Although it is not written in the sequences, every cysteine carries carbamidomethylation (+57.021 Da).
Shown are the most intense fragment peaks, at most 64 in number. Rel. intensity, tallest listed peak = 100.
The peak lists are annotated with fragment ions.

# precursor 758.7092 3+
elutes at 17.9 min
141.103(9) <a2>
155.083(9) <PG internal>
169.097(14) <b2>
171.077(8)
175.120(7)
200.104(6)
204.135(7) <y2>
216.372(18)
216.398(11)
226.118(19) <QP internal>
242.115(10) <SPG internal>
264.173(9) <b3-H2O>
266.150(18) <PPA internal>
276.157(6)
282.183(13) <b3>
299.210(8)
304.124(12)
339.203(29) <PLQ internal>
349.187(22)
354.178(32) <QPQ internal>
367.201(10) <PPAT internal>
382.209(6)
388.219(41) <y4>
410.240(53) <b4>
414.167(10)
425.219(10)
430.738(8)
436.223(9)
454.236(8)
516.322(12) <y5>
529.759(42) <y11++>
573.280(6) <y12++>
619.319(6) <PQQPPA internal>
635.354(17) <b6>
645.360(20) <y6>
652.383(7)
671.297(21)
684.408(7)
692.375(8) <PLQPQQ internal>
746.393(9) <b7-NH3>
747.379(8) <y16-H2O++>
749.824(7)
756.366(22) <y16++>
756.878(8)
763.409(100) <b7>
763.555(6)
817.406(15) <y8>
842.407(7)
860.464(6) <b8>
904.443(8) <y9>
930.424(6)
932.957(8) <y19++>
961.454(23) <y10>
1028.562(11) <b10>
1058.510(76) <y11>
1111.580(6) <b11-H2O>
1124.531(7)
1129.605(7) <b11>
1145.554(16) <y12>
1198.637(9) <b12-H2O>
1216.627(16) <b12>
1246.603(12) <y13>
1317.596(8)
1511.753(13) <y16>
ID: APLQPQQPPATSPGSGDEKPSGK
Posterior probability: 0.85
Next best: none close
Calculated monoisotopic mass: 2273.1288 Da
Precursor error: -10.1 ppm
Intensity explained: 76%
Protein match: 26S proteasome non-ATPase regulatory subunit 2 (PSMD2, P56701)
Species: Bos taurus
Neutral mass: 2273.106 Da
Order taken from the database: A1-P2, P5-Q6, P9-A10, G16-D17, P20-S21, G22-K23

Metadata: The origin of the sample is Bos taurus. The sample: material: anterior pituitary; time: 21 weeks of age. The enzyme used for digestion was trypsin. The spectra come from Q Exactive HF, and fragmentation was by HCD.